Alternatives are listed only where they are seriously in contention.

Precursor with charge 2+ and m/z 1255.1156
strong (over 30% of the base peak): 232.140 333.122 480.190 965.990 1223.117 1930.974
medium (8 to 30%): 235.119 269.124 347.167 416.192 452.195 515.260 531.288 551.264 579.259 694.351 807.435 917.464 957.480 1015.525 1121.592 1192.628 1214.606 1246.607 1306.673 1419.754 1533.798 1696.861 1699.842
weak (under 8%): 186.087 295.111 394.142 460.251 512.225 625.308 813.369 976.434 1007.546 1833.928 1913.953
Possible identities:
1. NAM[Oxidation]FVPHYNLNANSIIYALN[Deamidated]GR | 99%
Modifications: oxidation on M3 and deamidation on N20
Monoisotopic mass: 2508.2220 Da
Matched intensity: 96%
Cleavages seen: 18 of 21
Measured neutral mass: 2508.217 Da
Stretches of unproven order: N1-A2, S14-I15, G21-R22
Interpreted peaks: b2 (186.087), y2 (232.140), internal PH (235.119), b3-64 (269.124), internal M[Oxidation]F (295.111), b3 (333.122), y3 (347.167), b4-64 (416.192), a4 (452.195), y4 (460.251), b4 (480.190), internal PHYN (512.225), b5-64 (515.260), y5 (531.288), a5 (551.264), b5 (579.259), internal PHYNL (625.308), y6 (694.351), y7 (807.435), b7 (813.369), y16^2+ (917.464), y17-17^2+ (957.480), y17^2+ (965.990), b8 (976.434), y9 (1007.546), y18^2+ (1015.525), y10 (1121.592), y11 (1192.628), precursor-64^2+ (1223.117), precursor-17^2+ (1246.607), y12 (1306.673), y13 (1419.754), y14 (1533.798), y15 (1696.861), y16 (1833.928), y17-17 (1913.953), y17 (1930.974)

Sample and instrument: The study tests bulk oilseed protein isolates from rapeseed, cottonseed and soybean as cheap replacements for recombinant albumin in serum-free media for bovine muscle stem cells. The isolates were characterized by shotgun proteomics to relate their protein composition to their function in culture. Sample details: organism: Glycine max; material: soybean protein isolate; extract: alkaline extraction, acid precipitation, soluble at pH 7.2, ultrafiltration 3 kDa. Enzyme used for proteolysis: trypsin. Data were collected with HCD fragmentation on Orbitrap Exploris 480.